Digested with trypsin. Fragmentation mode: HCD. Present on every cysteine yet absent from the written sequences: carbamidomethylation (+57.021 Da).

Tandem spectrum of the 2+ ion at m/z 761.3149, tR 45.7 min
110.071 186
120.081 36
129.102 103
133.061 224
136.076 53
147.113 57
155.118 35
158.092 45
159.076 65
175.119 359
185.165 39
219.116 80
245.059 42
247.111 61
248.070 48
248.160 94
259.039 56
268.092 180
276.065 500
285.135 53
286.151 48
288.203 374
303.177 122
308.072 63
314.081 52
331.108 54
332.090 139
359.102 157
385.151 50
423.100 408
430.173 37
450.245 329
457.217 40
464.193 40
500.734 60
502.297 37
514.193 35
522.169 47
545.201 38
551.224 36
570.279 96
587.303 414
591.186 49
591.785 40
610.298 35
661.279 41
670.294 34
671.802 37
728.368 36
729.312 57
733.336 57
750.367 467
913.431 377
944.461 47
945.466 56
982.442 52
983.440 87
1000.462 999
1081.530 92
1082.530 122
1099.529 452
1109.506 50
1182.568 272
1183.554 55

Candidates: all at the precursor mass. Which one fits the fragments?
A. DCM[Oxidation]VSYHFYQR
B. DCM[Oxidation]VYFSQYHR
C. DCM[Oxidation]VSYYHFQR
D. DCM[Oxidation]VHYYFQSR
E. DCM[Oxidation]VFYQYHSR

Option C.

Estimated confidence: 99%
Annotated peaks:
y1: 175.119
y2: 303.177
y3: 450.245
y4: 587.303
y5: 750.367
y6: 913.431
y6²⁺: 457.217
y7: 1000.462
y7²⁺: 500.734
y8: 1099.529
b2: 276.065
b3: 423.100
b4: 522.169
y1-NH3: 158.092
y2-NH3: 286.151
y4-NH3: 570.279
y5-NH3: 733.336
y7-H2O: 982.442
y7-NH3: 983.440
y8-H2O: 1081.530
y9-CH4SO: 1182.568
b3-CH4SO: 359.102
b5-CH4SO: 545.201
b5-H2O: 591.186
a2: 248.070
p-CH4SO²⁺: 729.312
internal M[Oxidation]V-CO: 219.116
internal M[Oxidation]V: 247.111
internal HF: 285.135
internal CM[Oxidation]: 308.072
internal YYH: 464.193
internal SYYH: 551.224
imm(H): 110.071
imm(F): 120.081
imm(Y): 136.076
y8-H2O M+1: 1082.530